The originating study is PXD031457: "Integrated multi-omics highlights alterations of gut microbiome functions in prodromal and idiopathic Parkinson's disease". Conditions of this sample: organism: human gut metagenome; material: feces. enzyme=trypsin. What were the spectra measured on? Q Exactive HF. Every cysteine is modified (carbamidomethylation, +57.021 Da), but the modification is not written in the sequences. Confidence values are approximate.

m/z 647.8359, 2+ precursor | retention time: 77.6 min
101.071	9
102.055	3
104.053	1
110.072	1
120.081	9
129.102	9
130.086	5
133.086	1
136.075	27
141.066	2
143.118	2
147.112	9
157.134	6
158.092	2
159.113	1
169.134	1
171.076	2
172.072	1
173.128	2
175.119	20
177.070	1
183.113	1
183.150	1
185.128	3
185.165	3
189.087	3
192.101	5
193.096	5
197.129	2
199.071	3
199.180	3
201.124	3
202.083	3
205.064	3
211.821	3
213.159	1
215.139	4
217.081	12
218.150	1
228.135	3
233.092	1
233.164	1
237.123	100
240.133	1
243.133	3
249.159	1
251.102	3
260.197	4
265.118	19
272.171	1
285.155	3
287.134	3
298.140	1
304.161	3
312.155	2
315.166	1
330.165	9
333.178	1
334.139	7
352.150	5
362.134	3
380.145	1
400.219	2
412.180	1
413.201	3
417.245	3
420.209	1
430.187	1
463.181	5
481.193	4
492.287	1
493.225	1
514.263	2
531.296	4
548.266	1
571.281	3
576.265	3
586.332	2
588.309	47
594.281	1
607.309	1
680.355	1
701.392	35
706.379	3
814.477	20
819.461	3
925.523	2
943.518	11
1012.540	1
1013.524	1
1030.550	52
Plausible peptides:
1) TYSELIGNIER (99%)
Modifications: none | Formula: C56H91N15O20 | Calculated monoisotopic mass: 1293.6565 Da | Precursor error: +0.6 ppm | Intensity explained: 76% | Bonds covered: 8 of 10 | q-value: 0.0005 | Measured neutral mass: 1293.657 Da | Stretches of unproven order: T1-Y2, G7-N8
Fragment matches: 175.119 y1 +R; 304.161 y2 +E; 417.245 y3 +I; 588.309 y5 +GN; 701.392 y6 +I; 814.477 y7 +L; 943.518 y8 +E; 1030.550 y9 +S; 265.118 b2 +TY; 352.150 b3 +S; 481.193 b4 +E; 594.281 b5 +L; 158.092 y1-NH3; 287.134 y2-NH3; 400.219 y3-NH3; 514.263 y4-NH3; 571.281 y5-NH3; 1012.540 y9-H2O; 1013.524 y9-NH3; 334.139 b3-H2O; 463.181 b4-H2O; 576.265 b5-H2O; 237.123 a2; 172.072 int(GN); 189.087 int(SE-CO); 199.071 int(SE-H2O); 215.139 int(EL-CO); 217.081 int(SE); 228.135 int(NI); 233.092 int(YS-H2O); 243.133 int(EL); 251.102 int(YS); 285.155 int(IGN); 312.155 int(SEL-H2O); 330.165 int(SEL); 362.134 int(YSE-H2O); 380.145 int(YSE); 493.225 int(YSEL); 102.055 imm. E; 136.075 imm. Y